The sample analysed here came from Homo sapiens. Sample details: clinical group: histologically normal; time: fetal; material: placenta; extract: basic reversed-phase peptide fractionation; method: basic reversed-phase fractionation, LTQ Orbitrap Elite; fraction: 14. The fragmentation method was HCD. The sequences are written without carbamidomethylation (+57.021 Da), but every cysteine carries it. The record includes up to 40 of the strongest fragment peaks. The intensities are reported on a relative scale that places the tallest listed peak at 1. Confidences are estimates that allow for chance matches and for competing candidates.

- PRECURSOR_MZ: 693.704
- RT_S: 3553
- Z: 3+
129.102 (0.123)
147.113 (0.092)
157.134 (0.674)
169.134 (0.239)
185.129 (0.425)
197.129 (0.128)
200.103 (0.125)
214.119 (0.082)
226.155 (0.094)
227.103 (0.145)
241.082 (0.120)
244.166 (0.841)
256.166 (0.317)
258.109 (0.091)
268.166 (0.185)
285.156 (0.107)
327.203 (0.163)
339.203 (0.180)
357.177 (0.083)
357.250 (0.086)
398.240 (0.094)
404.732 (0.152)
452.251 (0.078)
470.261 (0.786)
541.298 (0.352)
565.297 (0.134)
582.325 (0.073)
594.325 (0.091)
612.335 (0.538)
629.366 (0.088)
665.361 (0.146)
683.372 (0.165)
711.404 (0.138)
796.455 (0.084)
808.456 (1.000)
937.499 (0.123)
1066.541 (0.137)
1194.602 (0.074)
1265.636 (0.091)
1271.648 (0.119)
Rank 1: AIAAATTTLAQEEPVAAPEPK (near certain)
PTMs: none | Calculated monoisotopic mass: 2078.0895 Da | Bonds covered: 15 of 20 | From protein: Serine/arginine repetitive matrix protein 1 (SRRM1, Q8IYB3) | Location: 849-869 | Species: Homo sapiens | Neutral mass: 2078.090 Da
Annotated peaks: 147.113: y1 | 244.166: y2 | 470.261: y4 | 541.298: y5 | 612.335: y6 | 711.404: y7 | 808.456: y8 | 404.732: y8^2+ | 937.499: y9 | 1066.541: y10 | 1194.602: y11 | 1265.636: y12 | 185.129: b2 | 256.166: b3 | 327.203: b4 | 398.240: b5 | 1271.648: b13 | 129.102: y1-18 | 226.155: y2-18 | 452.251: y4-18 | 594.325: y6-18 | 582.325: b7-18 | 683.372: b8-18 | 796.455: b9-18 | 157.134: a2 | 169.134: PV-28 internal | 197.129: PV internal | 200.103: AQ internal | 214.119: AAA internal | 227.103: EP internal | 258.109: QE internal | 268.166: PVA internal | 339.203: PVAA internal | 565.297: PVAAPE internal